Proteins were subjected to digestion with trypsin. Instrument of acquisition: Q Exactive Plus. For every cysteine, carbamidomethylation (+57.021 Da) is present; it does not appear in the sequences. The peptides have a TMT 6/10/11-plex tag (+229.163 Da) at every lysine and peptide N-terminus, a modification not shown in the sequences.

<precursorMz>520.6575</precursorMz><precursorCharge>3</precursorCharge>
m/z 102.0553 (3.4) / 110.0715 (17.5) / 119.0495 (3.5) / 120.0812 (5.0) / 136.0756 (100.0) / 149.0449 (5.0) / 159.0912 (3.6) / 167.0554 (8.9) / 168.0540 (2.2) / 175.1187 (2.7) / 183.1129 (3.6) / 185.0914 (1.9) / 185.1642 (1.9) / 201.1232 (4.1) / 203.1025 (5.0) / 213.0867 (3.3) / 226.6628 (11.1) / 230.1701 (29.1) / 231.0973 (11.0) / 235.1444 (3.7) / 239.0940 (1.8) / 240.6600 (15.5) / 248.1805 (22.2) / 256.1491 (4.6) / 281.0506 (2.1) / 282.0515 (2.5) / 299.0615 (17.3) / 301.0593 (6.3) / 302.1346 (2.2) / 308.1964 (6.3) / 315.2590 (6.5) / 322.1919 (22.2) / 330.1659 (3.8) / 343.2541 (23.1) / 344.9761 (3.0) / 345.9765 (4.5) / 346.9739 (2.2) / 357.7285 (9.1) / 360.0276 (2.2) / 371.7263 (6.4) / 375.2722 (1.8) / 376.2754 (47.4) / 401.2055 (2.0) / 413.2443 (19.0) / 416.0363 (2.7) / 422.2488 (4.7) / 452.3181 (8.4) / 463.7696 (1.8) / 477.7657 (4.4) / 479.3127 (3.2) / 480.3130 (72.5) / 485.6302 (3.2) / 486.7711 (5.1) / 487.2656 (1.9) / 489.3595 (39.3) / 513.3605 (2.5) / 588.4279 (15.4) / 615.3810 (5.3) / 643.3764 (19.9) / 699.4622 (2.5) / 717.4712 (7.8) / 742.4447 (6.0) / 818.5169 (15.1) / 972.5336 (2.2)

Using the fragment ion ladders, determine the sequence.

For precursor m/z 520.6575 and charge 3+: neutral mass 1558.951 Da.

y-ion series, C-terminus onward, starting at 19.018 (water plus a proton):
y1 376.2754: +357.2576 = K(+229.16)
y2 489.3595: +113.0841 = L/I
y3 588.4279: +99.0684 = V
y4 717.4712: +129.0433 = E
y5 818.5169: +101.0457 = T
From the last y ion to the intact peptide (MH+): 741.44 = a stretch of undetermined residues

For the b series, read from the N-terminus and start from a proton (1.007):
b1 343.2541: +342.2468 = L/I with the terminal +229.16
b2 480.3130: +137.0589 = H
b3 643.3764: +163.0634 = Y
b4 742.4447: +99.0683 = V
b6 972.5336: +230.0889 = a gap that could be E + T, or M + V
Step from the final b ion to the whole peptide (MH+ - H2O): 569.41 = a stretch of undetermined residues

The matched sequence, LHYVTEVIK, has a theoretical mass of 1558.949 Da. Caveat: nothing in these steps tells L from I.

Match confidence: 99%
Annotation: 102.0553 is E immonium; 110.0715 is H immonium; 136.0756 is Y immonium; 183.1129 is internal VT-H2O; 201.1232 is internal VT; 203.1025 is internal TE-CO; 213.0867 is internal TE-H2O; 230.1701 is tag ion; 231.0973 is internal TE; 240.6600 is b2++; 315.2590 is a1; 322.1919 is b3++; 330.1659 is internal VTE; 343.2541 is b1; 371.7263 is b4++; 376.2754 is y1; 413.2443 is b5-H2O++; 422.2488 is b5++; 452.3181 is a2; 477.7657 is b6-H2O++; 480.3130 is b2; 486.7711 is b6++; 489.3595 is y2; 588.4279 is y3; 615.3810 is a3; 643.3764 is b3; 699.4622 is y4-H2O; 717.4712 is y4; 742.4447 is b4; 818.5169 is y5; 972.5336 is b6